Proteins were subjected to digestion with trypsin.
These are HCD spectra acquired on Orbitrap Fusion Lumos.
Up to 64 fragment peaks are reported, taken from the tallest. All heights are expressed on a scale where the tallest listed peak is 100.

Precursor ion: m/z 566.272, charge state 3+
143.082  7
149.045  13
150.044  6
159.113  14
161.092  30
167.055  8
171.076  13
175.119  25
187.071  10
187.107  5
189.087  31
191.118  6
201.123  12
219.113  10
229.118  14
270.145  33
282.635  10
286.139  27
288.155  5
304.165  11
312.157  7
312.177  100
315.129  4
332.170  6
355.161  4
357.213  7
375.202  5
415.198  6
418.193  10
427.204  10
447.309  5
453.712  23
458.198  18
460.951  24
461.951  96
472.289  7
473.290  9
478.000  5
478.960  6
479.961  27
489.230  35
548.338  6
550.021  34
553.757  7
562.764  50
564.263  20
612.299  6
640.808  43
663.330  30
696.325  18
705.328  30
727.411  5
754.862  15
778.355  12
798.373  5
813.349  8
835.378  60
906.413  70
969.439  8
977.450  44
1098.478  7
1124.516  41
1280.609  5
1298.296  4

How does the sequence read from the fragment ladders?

The precursor's neutral mass is 1695.794 Da, given m/z 566.272 and charge 3+.

y series, reading in from the C-terminus, initial value water plus a proton (19.018):
y1 175.119: +156.101 = R
y2 312.177: +137.058 = H
y3 427.204: +115.027 = D
y4 564.263: +137.059 = H
y5 663.330: +99.067 = V
y6 778.355: +115.025 = D
y7 835.378: +57.023 = G
y8 906.413: +71.035 = A
y9 977.450: +71.037 = A
y10 1124.516: +147.066 = F
y 1280.609: +156.093 = possibly R, or G + V
From the last y ion to the intact peptide (MH+): 416.19 = residues left unassigned

Start at 1.007 (a proton) and follow the b series from the N-terminus:
b2 189.087: +188.080 = possibly G + M, or S + T
b3 288.155: +99.068 = V

Across the two ladders, b 288.155 to the complement of y 1280.609: 129.04 = E

Combined: [gap 188.080]VE[gap 156.093]FAAGDVHDHR. These steps give only the mass of each gap.

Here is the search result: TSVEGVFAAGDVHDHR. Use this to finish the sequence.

TS accounts for the 188.080 gap (calc. 188.080).
GV accounts for the 156.093 gap (calc. 156.090).
Its calculated mass is 1695.796 Da, and the precursor gives 1695.794.

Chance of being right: 99%
Annotation: 143.082 internal AA | 159.113 internal SV-CO | 161.092 a2+ | 171.076 b2-H2O+ | 175.119 y1+ | 187.071 internal EG | 187.107 internal SV | 189.087 b2+ | 191.118 internal FA-CO | 201.123 internal VE-CO | 219.113 internal FA | 229.118 internal VE | 270.145 b3-H2O+ | 282.635 y4++ | 286.139 internal VEG | 288.155 b3+ | 304.165 internal GVF | 312.177 y2+ | 315.129 internal AAGD | 332.170 y5++ | 375.202 internal GVFA | 418.193 y7++ | 427.204 y3+ | 453.712 y8++ | 489.230 y9++ | 553.757 y10-H2O++ | 562.764 y10++ | 564.263 y4+ | 612.299 y11++ | 640.808 y12++ | 663.330 y5+ | 696.325 y13-H2O++ | 705.328 y13++ | 754.862 y14++ | 778.355 y6+ | 798.373 y15++ | 835.378 y7+ | 906.413 y8+ | 977.450 y9+ | 1124.516 y10+ | 1280.609 y12+